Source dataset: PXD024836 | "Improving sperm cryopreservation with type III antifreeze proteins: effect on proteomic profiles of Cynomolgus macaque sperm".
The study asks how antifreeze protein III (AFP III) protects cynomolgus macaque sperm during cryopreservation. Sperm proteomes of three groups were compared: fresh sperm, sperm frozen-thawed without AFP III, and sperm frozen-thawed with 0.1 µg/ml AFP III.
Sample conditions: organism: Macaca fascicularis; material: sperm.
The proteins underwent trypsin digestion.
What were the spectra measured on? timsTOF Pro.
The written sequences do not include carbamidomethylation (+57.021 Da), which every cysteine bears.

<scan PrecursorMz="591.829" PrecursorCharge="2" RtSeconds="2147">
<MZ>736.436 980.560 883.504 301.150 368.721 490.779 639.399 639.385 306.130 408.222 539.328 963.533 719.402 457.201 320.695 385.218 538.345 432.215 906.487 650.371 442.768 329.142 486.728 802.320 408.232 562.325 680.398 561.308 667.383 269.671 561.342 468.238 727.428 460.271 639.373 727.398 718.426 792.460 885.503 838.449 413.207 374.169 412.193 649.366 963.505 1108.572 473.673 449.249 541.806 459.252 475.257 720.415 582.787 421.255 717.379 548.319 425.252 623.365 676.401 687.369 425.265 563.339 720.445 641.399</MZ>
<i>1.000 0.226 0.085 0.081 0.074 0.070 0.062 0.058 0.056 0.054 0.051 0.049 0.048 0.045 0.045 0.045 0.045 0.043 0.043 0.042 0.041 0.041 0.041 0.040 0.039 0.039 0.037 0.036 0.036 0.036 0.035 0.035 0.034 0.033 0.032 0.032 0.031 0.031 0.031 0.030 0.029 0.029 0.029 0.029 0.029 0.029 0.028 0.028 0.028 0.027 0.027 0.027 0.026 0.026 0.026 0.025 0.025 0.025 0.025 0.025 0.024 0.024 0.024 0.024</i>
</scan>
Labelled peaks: 425.27 is y3 +HLR, 538.35 is y4 +I, 639.40 is y5 +T, 736.44 is y6 +P, 368.72 is y6 2+, 883.50 is y7 +F, 980.56 is y8 +P, 490.78 is y8 2+, 408.23 is y3-NH3, 718.43 is y6-H2O, 719.40 is y6-NH3, 963.53 is y8-NH3, 449.25 is internal PTIH, 562.33 is internal PTIHL
Potential peptides:
- TTPFPTIHLR, 99%
Modified residues: none
Molecular formula: C55H87N15O14
Calculated monoisotopic mass: 1181.6557 Da
Backbone bonds with an ion: 6 of 9
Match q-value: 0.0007
Observed mass: 1181.643 Da
Residues whose order the peaks leave open: H8-R10